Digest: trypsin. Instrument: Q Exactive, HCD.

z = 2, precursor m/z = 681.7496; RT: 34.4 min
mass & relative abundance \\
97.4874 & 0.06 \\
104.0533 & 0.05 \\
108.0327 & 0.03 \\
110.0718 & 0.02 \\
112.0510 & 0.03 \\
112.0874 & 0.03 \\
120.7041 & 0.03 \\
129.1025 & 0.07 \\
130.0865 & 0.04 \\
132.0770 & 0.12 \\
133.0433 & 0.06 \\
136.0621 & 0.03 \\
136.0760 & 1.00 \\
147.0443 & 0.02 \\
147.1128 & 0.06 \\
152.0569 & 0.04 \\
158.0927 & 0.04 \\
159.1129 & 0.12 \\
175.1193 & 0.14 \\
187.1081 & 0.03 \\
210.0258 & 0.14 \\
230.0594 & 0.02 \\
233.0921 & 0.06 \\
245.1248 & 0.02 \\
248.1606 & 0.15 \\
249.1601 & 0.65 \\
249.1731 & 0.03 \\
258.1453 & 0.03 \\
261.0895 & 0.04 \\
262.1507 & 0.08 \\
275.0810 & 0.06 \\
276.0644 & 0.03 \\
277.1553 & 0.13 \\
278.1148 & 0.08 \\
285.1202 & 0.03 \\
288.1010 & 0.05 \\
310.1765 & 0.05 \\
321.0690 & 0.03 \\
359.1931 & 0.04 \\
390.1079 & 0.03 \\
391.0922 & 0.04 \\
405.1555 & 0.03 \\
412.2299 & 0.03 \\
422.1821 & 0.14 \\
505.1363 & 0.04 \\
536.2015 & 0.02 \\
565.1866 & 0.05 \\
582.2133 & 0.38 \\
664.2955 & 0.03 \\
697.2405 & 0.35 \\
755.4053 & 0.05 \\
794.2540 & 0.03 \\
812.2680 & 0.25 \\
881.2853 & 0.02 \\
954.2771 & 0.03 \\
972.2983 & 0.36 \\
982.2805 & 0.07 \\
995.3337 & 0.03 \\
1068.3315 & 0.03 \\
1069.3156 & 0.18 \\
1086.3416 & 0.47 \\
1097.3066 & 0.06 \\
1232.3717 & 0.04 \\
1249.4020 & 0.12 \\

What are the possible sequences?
{"IYNC(cam)DDC(cam)C(cam)SR": "very strong, 99%"}

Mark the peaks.
y1 175.12
y2 262.15
y3 422.18
y4 582.21
y5 697.24
y6 812.27
y7 972.30
y8 1086.34
y9 1249.40
b2 277.16
y1-NH3 158.09
y2-NH3 245.12
y3-NH3 405.16
y4-NH3 565.19
y6-H2O 794.25
y8-H2O 1068.33
y8-NH3 1069.32
y9-NH3 1232.37
a2 249.16
int NC(cam) 275.08
int C(cam)D 276.06
int YN 278.11
int C(cam)C(cam) 321.07
int NC(cam)D 390.11
int C(cam)DD 391.09
int NC(cam)DD 505.14
immonium R-NH3 112.09
immonium C(cam) 133.04
immonium Y 136.08

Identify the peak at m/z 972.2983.
Peak m/z 972.2983 -> y7: the last 7 residues (CDDCCSR), charge 1+.

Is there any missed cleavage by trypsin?
None present.